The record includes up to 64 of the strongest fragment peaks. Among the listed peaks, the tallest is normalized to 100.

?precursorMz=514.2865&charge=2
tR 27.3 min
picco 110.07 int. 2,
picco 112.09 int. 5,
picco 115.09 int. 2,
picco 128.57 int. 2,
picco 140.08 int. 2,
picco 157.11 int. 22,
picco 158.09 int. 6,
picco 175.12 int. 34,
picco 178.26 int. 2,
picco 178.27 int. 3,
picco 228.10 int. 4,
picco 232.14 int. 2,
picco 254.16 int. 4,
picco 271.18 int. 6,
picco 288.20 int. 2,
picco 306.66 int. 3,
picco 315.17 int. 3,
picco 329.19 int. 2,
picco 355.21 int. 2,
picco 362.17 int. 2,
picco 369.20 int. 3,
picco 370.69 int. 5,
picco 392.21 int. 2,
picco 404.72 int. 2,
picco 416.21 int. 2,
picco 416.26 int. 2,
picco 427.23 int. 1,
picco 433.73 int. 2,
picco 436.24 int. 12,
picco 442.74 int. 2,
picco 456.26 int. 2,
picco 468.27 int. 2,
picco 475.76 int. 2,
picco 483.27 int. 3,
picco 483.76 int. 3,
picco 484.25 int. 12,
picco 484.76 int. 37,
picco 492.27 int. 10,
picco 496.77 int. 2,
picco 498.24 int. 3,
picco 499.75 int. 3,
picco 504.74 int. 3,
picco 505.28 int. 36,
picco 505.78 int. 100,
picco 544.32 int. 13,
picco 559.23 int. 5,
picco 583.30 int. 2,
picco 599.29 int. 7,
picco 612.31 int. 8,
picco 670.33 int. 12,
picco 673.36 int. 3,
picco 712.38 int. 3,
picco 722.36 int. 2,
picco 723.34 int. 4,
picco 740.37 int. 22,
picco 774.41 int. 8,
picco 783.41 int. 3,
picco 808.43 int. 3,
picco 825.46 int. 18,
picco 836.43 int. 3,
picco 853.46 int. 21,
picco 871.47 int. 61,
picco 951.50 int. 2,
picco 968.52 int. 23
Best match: RPTEQQIR [99%]
PTMs: none; Molecular formula: C42H74N16O14; Calculated monoisotopic mass: 1026.5570 Da; Precursor error: +1.4 ppm; Share of listed intensity explained: 73%; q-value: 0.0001; Source protein: tRNA pseudouridine synthase B (truB, Q2KDZ7); Protein positions: 103-110; Order not shown by the fragments: none
Fragment matches: 175.12 y1; 288.20 y2; 416.26 y3; 544.32 y4; 673.36 y5; 774.41 y6; 871.47 y7; 436.24 y7++; 254.16 b2; 355.21 b3; 484.25 b4; 612.31 b5; 306.66 b5++; 740.37 b6; 370.69 b6++; 853.46 b7; 427.23 b7++; 157.11 y1-H2O; 158.09 y1-NH3; 271.18 y2-NH3; 722.36 b6-H2O; 723.34 b6-NH3; 362.17 b6-NH3++; 836.43 b7-NH3; 456.26 a4; 712.38 a6; 825.46 a7; 505.28 precursor-H2O++; 505.78 precursor-NH3++; 112.09 R-NH3 immonium

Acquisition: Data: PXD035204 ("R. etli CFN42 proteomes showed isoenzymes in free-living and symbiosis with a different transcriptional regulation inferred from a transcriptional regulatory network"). The sample comes from Rhizobium etli CFN 42. Conditions of this sample: strain: CFN42; material: free-living cells; setting: free-living culture; time: 6 h growth; medium: minimal medium with ammonium chloride and succinate. Protease for the digest: trypsin. Run on LTQ, fragmented with HCD.